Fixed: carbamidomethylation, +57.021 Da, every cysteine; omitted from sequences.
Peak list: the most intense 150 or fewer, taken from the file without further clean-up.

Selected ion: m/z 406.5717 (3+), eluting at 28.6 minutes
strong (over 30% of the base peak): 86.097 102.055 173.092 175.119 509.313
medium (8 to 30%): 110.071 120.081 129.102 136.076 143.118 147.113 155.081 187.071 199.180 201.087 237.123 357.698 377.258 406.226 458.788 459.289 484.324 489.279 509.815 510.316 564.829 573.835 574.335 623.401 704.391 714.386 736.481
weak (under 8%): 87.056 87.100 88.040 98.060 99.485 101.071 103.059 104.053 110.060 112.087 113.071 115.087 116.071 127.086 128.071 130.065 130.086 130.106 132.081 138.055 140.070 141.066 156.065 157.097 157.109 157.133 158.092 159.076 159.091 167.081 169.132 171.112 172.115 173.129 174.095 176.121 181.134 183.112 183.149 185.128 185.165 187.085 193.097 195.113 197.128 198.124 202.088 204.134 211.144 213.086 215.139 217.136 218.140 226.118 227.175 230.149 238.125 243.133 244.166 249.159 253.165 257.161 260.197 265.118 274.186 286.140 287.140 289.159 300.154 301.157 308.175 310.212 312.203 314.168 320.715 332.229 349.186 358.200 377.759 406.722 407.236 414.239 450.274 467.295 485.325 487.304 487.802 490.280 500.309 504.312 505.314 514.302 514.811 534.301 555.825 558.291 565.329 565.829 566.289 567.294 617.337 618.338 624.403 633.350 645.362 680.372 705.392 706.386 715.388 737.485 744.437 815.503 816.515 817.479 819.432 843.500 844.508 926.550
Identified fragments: 175.119 y1 +R, 274.186 y2 +V, 484.324 y4 +PL, 320.715 y5(2+) +R, 377.258 y6(2+) +I, 458.788 y7(2+) +Y, 509.313 y8(2+) +T, 573.835 y9(2+) +E, 201.087 b2 +AE, 157.109 y1-18, 158.092 y1-17, 257.161 y2-17, 467.295 y4-17, 623.401 y5-17, 312.203 y5-17(2+), 736.481 y6-17, 450.274 y7-17(2+), 500.309 y8-18(2+), 564.829 y9-18(2+), 173.092 a2, 183.149 PL-28 internal, 211.144 PL internal, 237.123 TY-28 internal, 265.118 TY internal, 310.212 PLV internal, 534.301 TYIR internal, 86.097 imm(L/I), 102.055 imm(E), 112.087 imm(R-17), 136.076 imm(Y), 87.100 imm(L/I) 13C, 103.059 imm(E) 13C, 174.095 a2 13C, 176.121 y1 13C, 202.088 b2 13C, 238.125 TY-28 internal 13C, 377.759 y6(2+) 13C, 459.289 y7(2+) 13C, 485.325 y4 13C, 509.815 y8(2+) 13C, 510.316 y8(2+) 13C2, 565.329 y9-18(2+) 13C, 565.829 y9-18(2+) 13C2, 574.335 y9(2+) 13C, 624.403 y5-17 13C, 737.485 y6-17 13C
Sequence: AETYIRPLVR
Confidence: high, 99%
Mods: none
Calculated mass: 1216.6928 Da
Backbone bonds with an ion: 8 of 9
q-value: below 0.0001
Precursor neutral mass: 1216.693 Da
Residues the ladder does not order: P7-L8
Probable second peptide in the scan: VGELLAEATKGK, charge 3, m/z 405.90; its peaks: 147.113 y1, 157.097 b2, 204.134 y2, 286.140 b3, 332.229 y3, 504.312 y5, 704.391 y7, 817.479 y8

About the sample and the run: The origin of the sample is Phaeodactylum tricornutum. Recorded for this sample: material: cells. Digestion enzyme: trypsin. MS instrument: Q Exactive Plus.